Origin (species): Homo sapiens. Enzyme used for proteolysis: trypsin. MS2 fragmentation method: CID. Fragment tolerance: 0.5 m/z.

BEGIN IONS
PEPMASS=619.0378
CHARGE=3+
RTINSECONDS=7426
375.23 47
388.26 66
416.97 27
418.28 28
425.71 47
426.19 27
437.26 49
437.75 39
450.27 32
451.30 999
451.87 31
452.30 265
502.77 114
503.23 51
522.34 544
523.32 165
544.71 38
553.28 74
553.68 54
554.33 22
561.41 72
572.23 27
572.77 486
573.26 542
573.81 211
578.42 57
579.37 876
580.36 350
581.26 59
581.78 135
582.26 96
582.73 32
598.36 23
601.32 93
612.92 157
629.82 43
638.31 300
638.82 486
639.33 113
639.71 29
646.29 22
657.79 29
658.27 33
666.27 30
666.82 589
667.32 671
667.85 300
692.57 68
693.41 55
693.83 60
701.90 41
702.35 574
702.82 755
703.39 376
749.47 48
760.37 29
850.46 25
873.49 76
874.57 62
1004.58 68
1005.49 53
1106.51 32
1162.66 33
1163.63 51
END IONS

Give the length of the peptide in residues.
It has 7 residues.

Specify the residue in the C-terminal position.
Lysine, symbol K.

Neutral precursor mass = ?
A neutral mass of 1854.092 Da follows from (m/z − 1.00728) × 3.

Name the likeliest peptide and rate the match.
(+304.21)-LK(+304.21)MM(+15.99)FEK(+304.21) (confidence 0.85); or something unlisted (confidence 0.15)

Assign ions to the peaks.
ion	m/z
b1	418.28
y4^2+	437.75
y1	451.30
y5^2+	503.23
b5^2+	638.82
b6^2+	702.82
b2	850.46

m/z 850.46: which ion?
The ion at m/z 850.46 is b2, corresponding to the first 2 residues (LK), charge 1+.

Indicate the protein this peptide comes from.
LIM domain and actin-binding protein 1 (LIMA1, Q9UHB6), residues 197 to 203.

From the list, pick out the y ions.
y1, y4 and y5.

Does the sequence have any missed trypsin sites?
1 skipped, after K2.